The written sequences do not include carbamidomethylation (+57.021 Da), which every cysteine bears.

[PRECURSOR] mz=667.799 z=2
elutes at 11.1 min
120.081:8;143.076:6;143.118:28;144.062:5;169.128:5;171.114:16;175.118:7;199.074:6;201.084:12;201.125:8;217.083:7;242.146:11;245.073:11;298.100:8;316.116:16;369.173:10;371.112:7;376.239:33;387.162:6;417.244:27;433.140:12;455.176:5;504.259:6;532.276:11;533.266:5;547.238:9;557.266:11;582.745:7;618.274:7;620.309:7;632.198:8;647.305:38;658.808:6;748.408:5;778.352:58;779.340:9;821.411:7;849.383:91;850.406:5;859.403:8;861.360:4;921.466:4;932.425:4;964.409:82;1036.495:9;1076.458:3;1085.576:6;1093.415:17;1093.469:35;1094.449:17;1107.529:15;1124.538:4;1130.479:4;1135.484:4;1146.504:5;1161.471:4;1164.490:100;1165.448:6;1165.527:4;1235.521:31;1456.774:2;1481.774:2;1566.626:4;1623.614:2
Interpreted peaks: a2 = 143.118; b2 = 171.114; y1 = 175.118; b3 = 242.146; internal-AED = 316.116; y3 = 417.244; internal-DAMD = 433.140; y4 = 532.276; y9^2 = 547.238; b6 = 557.266; y10^2 = 582.745; y11^2 = 618.274; y5 = 647.305; precursor-H2O^2 = 658.808; y6 = 778.352; y7 = 849.383; y8 = 964.409; y9 = 1093.469; y10 = 1164.490; y11 = 1235.521
Peptide call: VAAEDAMDDIER 0.99
Mods: none; Monoisotopic mass: 1333.5820 Da; Share of listed intensity explained: 65%; Bonds covered: 10 of 11; Order taken from the database: I10-E11

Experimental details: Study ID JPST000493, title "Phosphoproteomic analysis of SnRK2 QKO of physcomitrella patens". The sample: organism: Physcomitrella patens. Enzymatic digestion was performed using trypsin. Instrument = TripleTOF 5600.